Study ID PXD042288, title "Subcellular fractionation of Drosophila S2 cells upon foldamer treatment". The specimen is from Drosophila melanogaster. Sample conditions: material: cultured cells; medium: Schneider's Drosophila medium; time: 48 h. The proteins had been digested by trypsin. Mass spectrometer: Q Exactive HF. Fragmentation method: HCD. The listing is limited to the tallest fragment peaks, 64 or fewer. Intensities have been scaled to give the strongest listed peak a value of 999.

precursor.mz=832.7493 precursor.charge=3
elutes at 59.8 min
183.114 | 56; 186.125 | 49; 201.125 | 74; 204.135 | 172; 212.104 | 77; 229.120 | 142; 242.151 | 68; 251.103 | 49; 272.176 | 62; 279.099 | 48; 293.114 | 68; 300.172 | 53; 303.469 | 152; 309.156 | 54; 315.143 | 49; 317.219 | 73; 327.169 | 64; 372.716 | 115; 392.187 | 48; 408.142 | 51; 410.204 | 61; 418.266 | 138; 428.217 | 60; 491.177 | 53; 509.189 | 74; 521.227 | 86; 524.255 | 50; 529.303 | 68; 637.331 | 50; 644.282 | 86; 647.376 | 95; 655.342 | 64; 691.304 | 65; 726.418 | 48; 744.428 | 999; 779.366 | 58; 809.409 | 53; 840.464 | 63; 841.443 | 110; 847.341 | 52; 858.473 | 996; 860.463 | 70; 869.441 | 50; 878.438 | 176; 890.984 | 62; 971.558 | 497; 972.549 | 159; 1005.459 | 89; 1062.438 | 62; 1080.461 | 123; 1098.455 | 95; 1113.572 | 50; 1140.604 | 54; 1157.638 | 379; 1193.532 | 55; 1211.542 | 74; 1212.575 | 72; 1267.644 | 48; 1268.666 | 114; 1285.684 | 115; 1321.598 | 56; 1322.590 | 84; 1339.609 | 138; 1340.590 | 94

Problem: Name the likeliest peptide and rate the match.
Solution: {"IDYETSSSASGLQWLNPTQTLGK": "99%"}

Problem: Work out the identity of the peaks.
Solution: {"204.14": "y2", "317.22": "y3", "418.27": "y4", "647.38": "y6", "744.43": "y7", "372.72": "y7^2", "858.47": "y8", "971.56": "y9", "1157.64": "y10", "1285.68": "y11", "229.12": "b2", "392.19": "b3", "521.23": "b4", "1098.46": "b11", "1211.54": "b12", "1339.61": "b13", "186.13": "y2-H2O", "529.30": "y5-NH3", "726.42": "y7-H2O", "840.46": "y8-H2O", "841.44": "y8-NH3", "1140.60": "y10-NH3", "1268.67": "y11-NH3", "691.30": "b6-H2O", "1080.46": "b11-H2O", "1193.53": "b12-H2O", "1321.60": "b13-H2O", "1322.59": "b13-NH3", "201.13": "a2", "212.10": "NP internal", "242.15": "LQ internal", "251.10": "DY-CO internal", "272.18": "WL-CO internal", "279.10": "DY internal", "293.11": "YE internal", "300.17": "WL internal", "309.16": "PTQ-H2O internal", "327.17": "PTQ internal", "408.14": "DYE internal", "428.22": "PTQT internal", "509.19": "DYET internal"}

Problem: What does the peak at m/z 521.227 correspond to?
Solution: m/z 521.227 is due to b4, that is, the first 4 residues (IDYE), charge 1+.